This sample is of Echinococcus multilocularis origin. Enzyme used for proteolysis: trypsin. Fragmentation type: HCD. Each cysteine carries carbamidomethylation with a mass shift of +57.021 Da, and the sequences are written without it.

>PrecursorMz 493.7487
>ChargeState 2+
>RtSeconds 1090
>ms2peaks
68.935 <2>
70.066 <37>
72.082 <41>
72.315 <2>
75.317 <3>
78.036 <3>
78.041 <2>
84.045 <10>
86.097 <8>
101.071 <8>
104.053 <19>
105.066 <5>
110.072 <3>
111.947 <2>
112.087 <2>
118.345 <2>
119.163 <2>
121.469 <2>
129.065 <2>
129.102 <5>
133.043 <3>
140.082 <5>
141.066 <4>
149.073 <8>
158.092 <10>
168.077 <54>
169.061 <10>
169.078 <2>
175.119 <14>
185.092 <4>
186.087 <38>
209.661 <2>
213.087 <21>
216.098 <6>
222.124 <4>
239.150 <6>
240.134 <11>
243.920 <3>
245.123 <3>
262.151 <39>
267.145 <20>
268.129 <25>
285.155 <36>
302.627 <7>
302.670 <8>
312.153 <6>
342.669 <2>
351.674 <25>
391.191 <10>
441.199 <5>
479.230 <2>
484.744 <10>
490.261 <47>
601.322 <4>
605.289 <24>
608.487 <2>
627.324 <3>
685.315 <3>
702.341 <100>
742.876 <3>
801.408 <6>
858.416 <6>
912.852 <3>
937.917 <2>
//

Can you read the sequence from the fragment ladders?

The neutral mass calculated from the precursor m/z 493.7487 and charge 2+ is 985.483 Da.

y series, read from the C-terminus, beginning at water plus a proton (19.018):
y1 175.119: +156.101 = R
y2 262.151: +87.032 = S
y3 391.191: +129.040 = E
y4 490.261: +99.070 = V
y5 605.289: +115.028 = D
y6 702.341: +97.052 = P
y7 801.408: +99.067 = V
Delta mass, final y ion to intact peptide (MH+): 185.08 = tentatively A + N, or G + Q, order unknown

b series, read from the N-terminus, starting from a proton (1.007):
b2 186.087: +185.080 = tentatively A + N, or G + Q, order unknown
b3 285.155: +99.068 = V

The steps fix (185.080 Da)VPDVESR, where a mass stands for residues that they leave open.

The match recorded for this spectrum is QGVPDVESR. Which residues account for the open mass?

QG weighs 185.080, for the gap of 185.080.
Its calculated mass is 985.483 Da, and the precursor gives 985.483.

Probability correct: 0.99
Interpreted peaks: 175.12 y1 +R, 262.15 y2 +S, 391.19 y3 +E, 490.26 y4 +V, 605.29 y5 +D, 702.34 y6 +P, 351.67 y6++, 801.41 y7 +V, 186.09 b2 +QG, 285.16 b3 +V, 245.12 y2-NH3, 685.32 y6-NH3, 342.67 y6-H2O++, 168.08 b2-H2O, 169.06 b2-NH3, 267.15 b3-H2O, 268.13 b3-NH3, 101.07 a1, 158.09 a2, 484.74 parent-H2O++, 185.09 int. PD-CO, 213.09 int. PD, 312.15 int. VPD, 441.20 int. PDVE, 70.07 imm. P, 72.08 imm. V, 84.05 imm. E-H2O, 112.09 imm. R-NH3, 169.08 b2-H2O isotope